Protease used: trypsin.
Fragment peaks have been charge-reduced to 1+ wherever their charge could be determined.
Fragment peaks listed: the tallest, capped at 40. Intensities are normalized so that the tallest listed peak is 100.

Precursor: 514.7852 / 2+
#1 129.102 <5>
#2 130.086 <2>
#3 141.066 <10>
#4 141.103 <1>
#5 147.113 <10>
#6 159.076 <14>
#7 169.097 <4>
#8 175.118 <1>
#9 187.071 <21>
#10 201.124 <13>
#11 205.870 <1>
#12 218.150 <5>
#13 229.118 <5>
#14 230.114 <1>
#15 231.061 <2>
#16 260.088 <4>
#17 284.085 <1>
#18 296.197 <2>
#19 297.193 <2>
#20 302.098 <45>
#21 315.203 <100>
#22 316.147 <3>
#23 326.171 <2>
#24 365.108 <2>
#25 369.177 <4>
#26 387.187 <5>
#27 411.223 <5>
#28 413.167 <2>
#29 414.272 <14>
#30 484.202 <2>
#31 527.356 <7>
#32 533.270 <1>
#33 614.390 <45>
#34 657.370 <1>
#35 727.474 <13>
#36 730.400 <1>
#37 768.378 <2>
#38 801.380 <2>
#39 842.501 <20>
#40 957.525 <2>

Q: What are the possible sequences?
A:
* ADDLSLVPAK - 0.99

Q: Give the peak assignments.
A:
m/z 147.113: y1
m/z 218.150: y2
m/z 315.203: y3
m/z 414.272: y4
m/z 527.356: y5
m/z 614.390: y6
m/z 727.474: y7
m/z 842.501: y8
m/z 957.525: y9
m/z 187.071: b2
m/z 302.098: b3
m/z 129.102: y1-18
m/z 130.086: y1-17
m/z 201.124: y2-17
m/z 297.193: y3-18
m/z 284.085: b3-18
m/z 484.202: b5-18
m/z 159.076: a2
m/z 141.103: int. PA-28
m/z 169.097: int. PA
m/z 229.118: int. DL
m/z 231.061: int. DD

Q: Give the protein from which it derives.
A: U5 small nuclear ribonucleoprotein 40 kDa protein (LOC113503864, A0A7E5WNS6, Trichoplusia ni), residues 10 to 19.

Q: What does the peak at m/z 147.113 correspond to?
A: The m/z 147.113 peak is y1, meaning the last residue (K), charge 1+.

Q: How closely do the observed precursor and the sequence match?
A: Compared with the calculated m/z (514.7848), the error amounts to +0.8 ppm.

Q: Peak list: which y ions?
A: y1, y2, y3, y4, y5, y6, y7, y8 and y9.